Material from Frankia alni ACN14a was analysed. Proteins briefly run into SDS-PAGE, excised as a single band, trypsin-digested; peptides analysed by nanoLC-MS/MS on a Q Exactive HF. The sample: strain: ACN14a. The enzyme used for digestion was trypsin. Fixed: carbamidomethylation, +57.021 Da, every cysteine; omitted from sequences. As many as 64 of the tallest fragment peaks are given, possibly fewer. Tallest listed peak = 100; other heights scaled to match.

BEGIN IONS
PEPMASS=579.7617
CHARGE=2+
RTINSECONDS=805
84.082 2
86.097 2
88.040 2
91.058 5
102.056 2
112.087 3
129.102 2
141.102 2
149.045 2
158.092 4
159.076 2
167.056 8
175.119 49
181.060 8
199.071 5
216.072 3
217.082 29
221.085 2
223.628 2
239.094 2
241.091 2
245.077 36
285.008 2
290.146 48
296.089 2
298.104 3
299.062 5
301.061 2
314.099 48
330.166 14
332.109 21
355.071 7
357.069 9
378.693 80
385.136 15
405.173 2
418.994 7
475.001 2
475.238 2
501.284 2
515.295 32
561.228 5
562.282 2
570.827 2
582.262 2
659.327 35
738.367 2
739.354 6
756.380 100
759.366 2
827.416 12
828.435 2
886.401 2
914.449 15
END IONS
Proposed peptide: DESAPPSYHR
Reliability: 99%
Formula: C49H71N15O18; Theoretical neutral mass: 1157.5102 Da; Precursor error: -1.1 ppm; Bonds covered: 6 of 9; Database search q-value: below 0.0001; Source protein: MABP domain-containing protein (FRAAL0413, Q0RTL0); Protein positions: 58-67
Peak assignments: 756.38 -> y6, 378.69 -> y6++, 175.12 -> y1, 314.10 -> b3-H2O, 245.08 -> b2, 659.33 -> y5, 217.08 -> a2, 332.11 -> b3, 914.45 -> y8, 385.14 -> b4-H2O, 330.17 -> y5++, 827.42 -> y7, 739.35 -> y6-NH3, 158.09 -> y1-NH3, 112.09 -> imm(R-NH3), 475.24 -> y3, 102.06 -> imm(E), 159.08 -> internal-SA, 738.37 -> y6-H2O, 88.04 -> a1